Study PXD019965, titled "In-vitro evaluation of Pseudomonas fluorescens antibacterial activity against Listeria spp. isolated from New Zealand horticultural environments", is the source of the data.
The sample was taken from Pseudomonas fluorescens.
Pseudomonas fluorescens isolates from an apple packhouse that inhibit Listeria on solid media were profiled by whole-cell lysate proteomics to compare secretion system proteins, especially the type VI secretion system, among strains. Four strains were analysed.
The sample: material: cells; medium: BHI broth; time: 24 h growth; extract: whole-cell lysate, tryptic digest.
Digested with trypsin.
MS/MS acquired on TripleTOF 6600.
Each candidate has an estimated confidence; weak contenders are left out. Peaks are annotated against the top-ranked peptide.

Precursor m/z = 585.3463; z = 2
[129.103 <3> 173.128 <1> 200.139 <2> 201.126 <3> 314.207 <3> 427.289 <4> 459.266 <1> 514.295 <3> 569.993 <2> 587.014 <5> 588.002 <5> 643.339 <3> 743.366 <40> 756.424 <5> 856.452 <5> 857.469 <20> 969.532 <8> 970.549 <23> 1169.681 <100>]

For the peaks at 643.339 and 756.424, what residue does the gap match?
The residue matching the gap of 113.085 is leucine or isoleucine (L/I), residue mass 113.084.

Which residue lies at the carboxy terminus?
R, that is, arginine.

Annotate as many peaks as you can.
200.139 [b2] | 514.295 [y4] | 643.339 [y5] | 756.424 [y6] | 857.469 [y7] | 970.549 [y8] | 1169.681 [prec]

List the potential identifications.
AKITLEPLER (firm)

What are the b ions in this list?
b2.